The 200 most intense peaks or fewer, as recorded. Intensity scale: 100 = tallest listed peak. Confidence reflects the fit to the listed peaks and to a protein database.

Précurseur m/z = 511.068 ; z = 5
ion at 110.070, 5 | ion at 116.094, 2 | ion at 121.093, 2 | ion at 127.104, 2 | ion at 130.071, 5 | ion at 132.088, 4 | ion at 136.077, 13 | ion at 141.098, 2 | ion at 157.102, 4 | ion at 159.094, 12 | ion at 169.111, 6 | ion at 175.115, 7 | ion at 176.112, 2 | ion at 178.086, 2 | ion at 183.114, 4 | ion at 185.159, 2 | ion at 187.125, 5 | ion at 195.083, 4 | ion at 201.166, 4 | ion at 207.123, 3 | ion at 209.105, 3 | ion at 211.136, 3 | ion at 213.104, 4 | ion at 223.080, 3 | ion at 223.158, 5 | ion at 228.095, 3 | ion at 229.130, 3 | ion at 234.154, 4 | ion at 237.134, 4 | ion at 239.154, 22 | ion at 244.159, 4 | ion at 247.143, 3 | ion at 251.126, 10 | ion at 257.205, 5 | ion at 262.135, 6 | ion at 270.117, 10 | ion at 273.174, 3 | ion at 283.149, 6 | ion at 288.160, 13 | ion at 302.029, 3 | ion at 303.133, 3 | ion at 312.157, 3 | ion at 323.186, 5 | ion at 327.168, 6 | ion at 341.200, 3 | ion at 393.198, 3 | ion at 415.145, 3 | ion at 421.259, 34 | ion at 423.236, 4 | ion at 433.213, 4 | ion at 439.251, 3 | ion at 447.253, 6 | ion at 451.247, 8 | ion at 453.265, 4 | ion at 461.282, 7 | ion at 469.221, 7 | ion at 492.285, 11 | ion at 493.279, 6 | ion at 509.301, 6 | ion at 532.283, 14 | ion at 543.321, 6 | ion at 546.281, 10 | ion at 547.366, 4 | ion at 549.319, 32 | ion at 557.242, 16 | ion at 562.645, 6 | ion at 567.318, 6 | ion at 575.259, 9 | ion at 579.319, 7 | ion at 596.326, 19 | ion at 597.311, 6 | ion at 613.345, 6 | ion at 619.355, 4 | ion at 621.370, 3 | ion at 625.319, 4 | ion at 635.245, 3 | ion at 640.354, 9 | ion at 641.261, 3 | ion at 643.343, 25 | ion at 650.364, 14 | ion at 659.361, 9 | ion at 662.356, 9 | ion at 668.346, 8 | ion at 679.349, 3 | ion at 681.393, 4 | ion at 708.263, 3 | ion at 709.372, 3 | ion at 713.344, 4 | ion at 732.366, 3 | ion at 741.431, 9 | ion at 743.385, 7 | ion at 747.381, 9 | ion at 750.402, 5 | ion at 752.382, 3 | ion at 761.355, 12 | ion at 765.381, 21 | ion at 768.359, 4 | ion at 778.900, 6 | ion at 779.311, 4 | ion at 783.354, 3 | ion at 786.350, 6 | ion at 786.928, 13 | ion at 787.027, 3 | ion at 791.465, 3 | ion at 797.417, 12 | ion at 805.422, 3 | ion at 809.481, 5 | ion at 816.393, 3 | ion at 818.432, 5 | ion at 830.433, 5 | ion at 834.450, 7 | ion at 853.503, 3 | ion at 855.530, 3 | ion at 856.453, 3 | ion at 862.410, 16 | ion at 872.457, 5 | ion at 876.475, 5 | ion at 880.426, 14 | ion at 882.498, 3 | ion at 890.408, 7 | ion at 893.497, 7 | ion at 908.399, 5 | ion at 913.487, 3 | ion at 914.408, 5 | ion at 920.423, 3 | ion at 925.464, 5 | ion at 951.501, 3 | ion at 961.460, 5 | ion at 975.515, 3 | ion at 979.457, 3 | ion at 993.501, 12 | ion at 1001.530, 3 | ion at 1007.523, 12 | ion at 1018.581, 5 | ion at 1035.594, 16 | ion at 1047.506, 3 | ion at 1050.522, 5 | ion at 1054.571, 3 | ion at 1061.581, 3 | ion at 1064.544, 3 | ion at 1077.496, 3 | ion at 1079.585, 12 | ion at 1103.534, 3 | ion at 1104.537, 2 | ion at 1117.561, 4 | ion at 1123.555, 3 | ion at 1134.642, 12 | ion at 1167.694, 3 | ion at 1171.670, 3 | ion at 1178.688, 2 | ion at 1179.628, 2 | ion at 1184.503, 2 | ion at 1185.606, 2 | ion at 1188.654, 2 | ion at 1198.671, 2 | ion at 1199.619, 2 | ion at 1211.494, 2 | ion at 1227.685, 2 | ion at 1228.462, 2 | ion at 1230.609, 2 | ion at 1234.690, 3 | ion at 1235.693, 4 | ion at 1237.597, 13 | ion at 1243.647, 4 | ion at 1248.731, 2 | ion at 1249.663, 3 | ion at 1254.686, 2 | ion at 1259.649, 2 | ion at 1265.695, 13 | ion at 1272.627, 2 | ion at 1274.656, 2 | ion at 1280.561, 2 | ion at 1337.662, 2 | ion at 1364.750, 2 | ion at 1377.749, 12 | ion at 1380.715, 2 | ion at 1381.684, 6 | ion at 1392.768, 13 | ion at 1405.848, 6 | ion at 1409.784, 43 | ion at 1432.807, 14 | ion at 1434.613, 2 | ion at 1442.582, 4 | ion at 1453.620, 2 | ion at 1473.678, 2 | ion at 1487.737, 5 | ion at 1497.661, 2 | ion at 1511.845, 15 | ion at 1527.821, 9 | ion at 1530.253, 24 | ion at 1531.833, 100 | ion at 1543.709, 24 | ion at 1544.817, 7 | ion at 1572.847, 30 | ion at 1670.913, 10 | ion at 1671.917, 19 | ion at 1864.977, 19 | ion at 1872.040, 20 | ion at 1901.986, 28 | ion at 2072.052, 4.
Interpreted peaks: 421.26 is y3, 211.14 is y3 2+, 549.32 is y4, 650.36 is y5, 765.38 is y6, 880.43 is y7, 750.40 is b7, 1409.78 is b13, 1572.85 is b14, 786.93 is b14 2+, 1671.92 is b15, 596.33 is b16 3+, 1901.99 is b17, 951.50 is b17 2+, 668.35 is b18 3+, 532.28 is y4-NH3, 747.38 is y6-H2O, 862.41 is y7-H2O, 237.13 is b2-NH3, 1235.69 is b11-H2O, 1392.77 is b13-NH3, 993.50 is b18-NH3 2+, 136.08 is imm(Y)
Peptide: RPGRGEPRFISVGYVDDTQFVR (confidence 90%)
Elemental formula: C113H175N35O33
Calculated monoisotopic mass: 2550.3092 Da
Explained intensity: 26%
Bond coverage: 8 of 21
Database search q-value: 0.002
Order not fixed by the main ion series: R1-P7, R8-G13, F20-R22

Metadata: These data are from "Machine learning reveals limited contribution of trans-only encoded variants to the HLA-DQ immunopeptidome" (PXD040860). The sample was obtained from Homo sapiens. Sample conditions: run type: fraction series; strain: IHW09043; material: HLA-homozygous B lymphoblastoid cells; medium: RPMI with 15% fetal bovine serum and sodium pyruvate; extract: HLA-DQ-bound peptides (SPVL3 antibody affinity eluate); fraction: RP-HPLC fraction 22. Which protease was used? None; the peptides were measured undigested. Acquisition instrument: TripleTOF 5600.